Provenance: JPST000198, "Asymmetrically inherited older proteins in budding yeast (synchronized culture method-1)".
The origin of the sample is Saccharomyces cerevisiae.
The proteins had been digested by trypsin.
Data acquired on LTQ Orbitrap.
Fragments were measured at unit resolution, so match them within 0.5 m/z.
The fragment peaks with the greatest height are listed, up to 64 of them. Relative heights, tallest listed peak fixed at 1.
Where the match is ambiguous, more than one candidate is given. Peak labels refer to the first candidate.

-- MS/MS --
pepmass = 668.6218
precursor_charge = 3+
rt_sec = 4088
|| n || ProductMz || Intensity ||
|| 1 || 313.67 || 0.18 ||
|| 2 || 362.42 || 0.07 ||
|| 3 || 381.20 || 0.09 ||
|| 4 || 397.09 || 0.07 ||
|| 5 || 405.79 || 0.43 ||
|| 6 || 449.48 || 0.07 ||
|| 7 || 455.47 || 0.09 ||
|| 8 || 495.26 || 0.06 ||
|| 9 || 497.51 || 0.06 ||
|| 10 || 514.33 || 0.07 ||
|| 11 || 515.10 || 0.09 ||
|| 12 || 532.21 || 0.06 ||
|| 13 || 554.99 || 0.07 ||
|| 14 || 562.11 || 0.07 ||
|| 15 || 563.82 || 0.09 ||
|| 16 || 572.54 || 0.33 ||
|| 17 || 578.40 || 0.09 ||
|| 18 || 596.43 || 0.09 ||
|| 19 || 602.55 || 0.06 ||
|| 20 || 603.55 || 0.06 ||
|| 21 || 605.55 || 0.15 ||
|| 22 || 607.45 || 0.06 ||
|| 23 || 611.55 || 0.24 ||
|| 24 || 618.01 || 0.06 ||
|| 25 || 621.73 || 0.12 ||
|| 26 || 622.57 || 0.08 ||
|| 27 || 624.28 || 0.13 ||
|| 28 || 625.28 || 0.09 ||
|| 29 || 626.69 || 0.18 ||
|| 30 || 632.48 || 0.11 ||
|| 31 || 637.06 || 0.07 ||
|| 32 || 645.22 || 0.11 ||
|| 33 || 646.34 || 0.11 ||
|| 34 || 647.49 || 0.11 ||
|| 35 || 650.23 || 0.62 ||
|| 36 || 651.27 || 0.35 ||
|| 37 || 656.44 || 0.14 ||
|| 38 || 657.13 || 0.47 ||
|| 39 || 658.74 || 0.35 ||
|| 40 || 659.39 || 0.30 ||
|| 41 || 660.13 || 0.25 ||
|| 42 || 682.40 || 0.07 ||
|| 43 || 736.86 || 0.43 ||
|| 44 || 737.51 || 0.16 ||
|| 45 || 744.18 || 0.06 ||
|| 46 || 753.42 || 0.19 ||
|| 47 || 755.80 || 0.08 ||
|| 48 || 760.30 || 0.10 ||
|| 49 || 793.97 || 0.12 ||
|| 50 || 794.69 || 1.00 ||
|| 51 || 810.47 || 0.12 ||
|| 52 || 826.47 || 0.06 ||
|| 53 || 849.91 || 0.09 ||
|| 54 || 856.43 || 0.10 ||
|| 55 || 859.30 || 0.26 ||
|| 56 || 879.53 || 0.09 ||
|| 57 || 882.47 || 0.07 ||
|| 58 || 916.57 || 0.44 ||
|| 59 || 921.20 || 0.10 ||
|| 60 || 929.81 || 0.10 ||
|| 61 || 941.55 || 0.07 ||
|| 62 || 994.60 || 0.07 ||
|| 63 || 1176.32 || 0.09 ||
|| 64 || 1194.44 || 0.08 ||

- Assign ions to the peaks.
  495.26 (y4), 632.48 (y5), 515.10 (y9++), 572.54 (y10++), 621.73 (y11++), 736.86 (y13++), 794.69 (y14++), 859.30 (y15++), 916.57 (y16++), 611.55 (y16+++), 532.21 (b5), 755.80 (b14++), 849.91 (y15-H2O++), 744.18 (b7-H2O)

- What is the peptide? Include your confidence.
  GDDEDDDVDLVSPHENAR(+6)
Posterior probability: 0.99
Alternative assignments: none

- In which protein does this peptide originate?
  ATPase histone chaperone YTA7 (YTA7, P40340), residues 83 to 100.

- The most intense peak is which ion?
  The identity of the m/z 794.69 peak is y14++: the last 14 residues (DDDVDLVSPHENAR), charge 2+.

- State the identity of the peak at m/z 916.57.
  m/z 916.57 is due to y16++, that is, the last 16 residues (DEDDDVDLVSPHENAR), charge 2+.

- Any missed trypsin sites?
  No, none.